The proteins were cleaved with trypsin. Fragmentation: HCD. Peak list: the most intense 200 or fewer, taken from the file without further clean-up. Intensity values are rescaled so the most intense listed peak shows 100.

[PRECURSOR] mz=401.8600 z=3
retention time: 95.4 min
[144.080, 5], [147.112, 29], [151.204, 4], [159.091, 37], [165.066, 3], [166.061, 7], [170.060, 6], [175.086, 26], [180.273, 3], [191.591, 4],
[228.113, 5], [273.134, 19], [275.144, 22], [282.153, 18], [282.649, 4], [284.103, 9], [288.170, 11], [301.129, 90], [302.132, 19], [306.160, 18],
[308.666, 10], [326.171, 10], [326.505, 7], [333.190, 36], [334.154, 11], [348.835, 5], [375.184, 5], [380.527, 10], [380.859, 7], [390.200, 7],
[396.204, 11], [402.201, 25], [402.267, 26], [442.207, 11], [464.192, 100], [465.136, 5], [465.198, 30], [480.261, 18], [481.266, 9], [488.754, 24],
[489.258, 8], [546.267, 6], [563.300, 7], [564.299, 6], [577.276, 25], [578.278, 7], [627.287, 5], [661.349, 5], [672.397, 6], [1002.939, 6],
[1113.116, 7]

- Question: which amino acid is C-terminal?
  K, that is, lysine.

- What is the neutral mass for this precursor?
  Computed: 1202.558 Da. Method: (m/z − 1.00728) × 3.

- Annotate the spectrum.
  147.112 = y_1; 333.190 = y_2; 480.261 = y_3; 627.287 = y_4; 301.129 = b_2; 464.192 = b_3; 577.276 = b_4; 563.300 = y_4-CH4SO; 273.134 = a_2; 380.527 = precursor-CH4SO 3+; 306.160 = FW-CO internal; 334.154 = FW internal; 159.091 = imm. W; 302.132 = b_2 M+1; 380.859 = precursor-CH4SO 3+ M+1; 465.198 = b_3 M+1; 481.266 = y_3 M+1; 578.278 = b_4 M+1

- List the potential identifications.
  YHYLM[Oxidation]FWK [99%]

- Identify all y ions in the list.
  y1, y2, y3 and y4.

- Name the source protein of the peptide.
  Uncharacterized protein (B9G79_08680, A0A1Z3N870, Bdellovibrio bacteriovorus), residues 203 to 210.

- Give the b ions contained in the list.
  b2, b3 and b4.

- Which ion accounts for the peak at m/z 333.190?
  The peak at m/z 333.190 belongs to y_2, i.e. the last 2 residues (WK), charge 1+.